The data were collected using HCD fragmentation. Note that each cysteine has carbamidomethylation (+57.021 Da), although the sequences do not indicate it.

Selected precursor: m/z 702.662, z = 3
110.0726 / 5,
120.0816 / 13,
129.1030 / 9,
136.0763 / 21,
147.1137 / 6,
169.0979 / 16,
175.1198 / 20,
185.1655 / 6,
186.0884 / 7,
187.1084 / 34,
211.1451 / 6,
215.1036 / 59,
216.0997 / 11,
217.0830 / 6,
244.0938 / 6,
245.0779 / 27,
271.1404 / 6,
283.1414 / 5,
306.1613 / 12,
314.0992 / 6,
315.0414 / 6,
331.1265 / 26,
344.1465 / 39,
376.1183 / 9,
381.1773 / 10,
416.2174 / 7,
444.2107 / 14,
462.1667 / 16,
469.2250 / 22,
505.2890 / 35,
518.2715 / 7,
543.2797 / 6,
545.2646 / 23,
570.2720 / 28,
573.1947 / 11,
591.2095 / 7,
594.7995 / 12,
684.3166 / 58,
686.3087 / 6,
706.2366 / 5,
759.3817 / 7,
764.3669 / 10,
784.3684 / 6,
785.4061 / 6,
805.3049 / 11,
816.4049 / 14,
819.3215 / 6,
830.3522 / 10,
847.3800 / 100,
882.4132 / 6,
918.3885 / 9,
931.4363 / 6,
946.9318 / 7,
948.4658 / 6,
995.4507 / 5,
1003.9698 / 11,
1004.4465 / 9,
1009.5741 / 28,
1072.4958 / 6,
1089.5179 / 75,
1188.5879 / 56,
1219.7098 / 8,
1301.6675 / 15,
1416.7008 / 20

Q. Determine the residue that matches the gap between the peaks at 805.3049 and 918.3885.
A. Delta = 113.0836; match: leucine or isoleucine (L/I) (residue mass 113.0841).

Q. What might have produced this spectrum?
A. VDEMSQDIVKYNTYMRN
Probability correct: 85%
Competing matches: VDEMSQDIVKNYTYMRN [10%]
Two adjacent residues could be the other way round.

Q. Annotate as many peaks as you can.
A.
m/z 684.3166: y5
m/z 1089.5179: y8
m/z 545.2646: y8^2+
m/z 1188.5879: y9
m/z 594.7995: y9^2+
m/z 1301.6675: y10
m/z 1416.7008: y11
m/z 816.4049: y13^2+
m/z 1003.9698: y16^2+
m/z 215.1036: b2
m/z 344.1465: b3
m/z 805.3049: b7
m/z 918.3885: b8
m/z 1072.4958: y8-17
m/z 764.3669: y12-17^2+
m/z 995.4507: y16-17^2+
m/z 187.1084: a2
m/z 216.0997: internal-SQ
m/z 217.0830: internal-DE-28
m/z 244.0938: internal-QD
m/z 245.0779: internal-DE
m/z 331.1265: internal-SQD
m/z 376.1183: internal-DEM
m/z 444.2107: internal-SQDI
m/z 462.1667: internal-MSQD
m/z 136.0763: imm. Y